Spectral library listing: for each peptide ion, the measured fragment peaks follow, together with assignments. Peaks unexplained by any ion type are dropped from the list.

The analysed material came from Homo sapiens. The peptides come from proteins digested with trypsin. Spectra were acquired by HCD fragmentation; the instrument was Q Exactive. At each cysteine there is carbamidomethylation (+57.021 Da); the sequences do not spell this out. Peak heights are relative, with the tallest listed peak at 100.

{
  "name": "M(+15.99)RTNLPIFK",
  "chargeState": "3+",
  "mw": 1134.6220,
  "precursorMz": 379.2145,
  "msms": [[252.663, 13, "y4++"], [294.181, 58, "y2"], [358.213, 9, "int(PIF)"], [407.266, 16, "y3"], [455.237, 35, "b4-CH4SO"], [491.242, 7, "a4"], [504.320, 53, "y4"], [519.235, 100, "b4"], [604.327, 7, "a5"], [632.314, 10, "b5"]]
}
How sure: near certain

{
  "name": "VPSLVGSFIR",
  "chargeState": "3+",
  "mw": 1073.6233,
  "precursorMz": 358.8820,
  "msms": [[197.129, 23, "b2"], [218.139, 6, "y3++"], [266.152, 20, "b3-H2O"], [271.177, 18, "y2-NH3"], [280.166, 29, "int(PSL-H2O)"], [281.165, 7, "y5-H2O++"], [284.159, 30, "b3"], [288.203, 73, "y2"], [298.176, 37, "int(PSL)"], [369.250, 34, "a4"], [397.246, 45, "b4"], [435.273, 61, "y3"], [522.305, 36, "y4"], [561.316, 44, "y5-H2O"], [579.324, 100, "y5"], [660.382, 30, "y6-H2O"], [678.393, 7, "y6"], [773.474, 5, "y7-H2O"], [860.498, 11, "y8-H2O"]]
}
How sure: near certain